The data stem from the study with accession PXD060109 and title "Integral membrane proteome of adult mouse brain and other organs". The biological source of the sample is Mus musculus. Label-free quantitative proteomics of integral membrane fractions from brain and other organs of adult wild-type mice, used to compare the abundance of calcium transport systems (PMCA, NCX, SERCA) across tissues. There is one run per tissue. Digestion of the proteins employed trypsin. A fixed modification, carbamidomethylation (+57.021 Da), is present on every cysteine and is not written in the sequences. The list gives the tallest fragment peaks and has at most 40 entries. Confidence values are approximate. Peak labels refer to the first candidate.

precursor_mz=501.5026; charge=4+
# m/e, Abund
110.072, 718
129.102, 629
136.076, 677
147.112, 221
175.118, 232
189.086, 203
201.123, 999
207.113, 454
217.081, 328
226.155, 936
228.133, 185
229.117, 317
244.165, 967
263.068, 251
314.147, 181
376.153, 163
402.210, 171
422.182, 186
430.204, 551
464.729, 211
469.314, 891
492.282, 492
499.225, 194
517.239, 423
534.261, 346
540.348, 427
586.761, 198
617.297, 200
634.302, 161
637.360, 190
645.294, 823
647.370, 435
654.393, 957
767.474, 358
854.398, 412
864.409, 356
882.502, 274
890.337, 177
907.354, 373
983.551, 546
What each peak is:
| m/z | ion |
|---|---|
| 147.112 | y1 +K |
| 244.165 | y2 +P |
| 469.314 | y4 +PK |
| 540.348 | y5 +A |
| 654.393 | y6 +N |
| 767.474 | y7 +I |
| 882.502 | y8 +D |
| 983.551 | y9 +T |
| 492.282 | y9++ |
| 430.204 | b4 |
| 517.239 | b5 +S |
| 645.294 | b6 +Q |
| 907.354 | b8 +M[Oxidation]D |
| 129.102 | y1-H2O |
| 226.155 | y2-H2O |
| 637.360 | y6-NH3 |
| 499.225 | b5-H2O |
| 314.147 | b6-H2O++ |
| 890.337 | b8-NH3 |
| 402.210 | a4 |
| 617.297 | a6 |
| 189.086 | internal SE-CO |
| 201.123 | internal DI-CO |
| 217.081 | internal SE |
| 228.133 | internal IN |
| 229.117 | internal DI |
| 263.068 | internal M[Oxidation]D |
| 376.153 | internal M[Oxidation]DI |
Candidates, best first: {"GRSESQM[Oxidation]DITDINAPKPK": "secure"}
Molecular formula: C82H139N25O31S; Precursor mass error: +1.2 ppm; Bonds covered: 12 of 17; Protein: Neprilysin (Mme, Q61391); Measured neutral mass: 2001.981 Da; Order taken from the database: G1-E4, M7-D8, P15-K16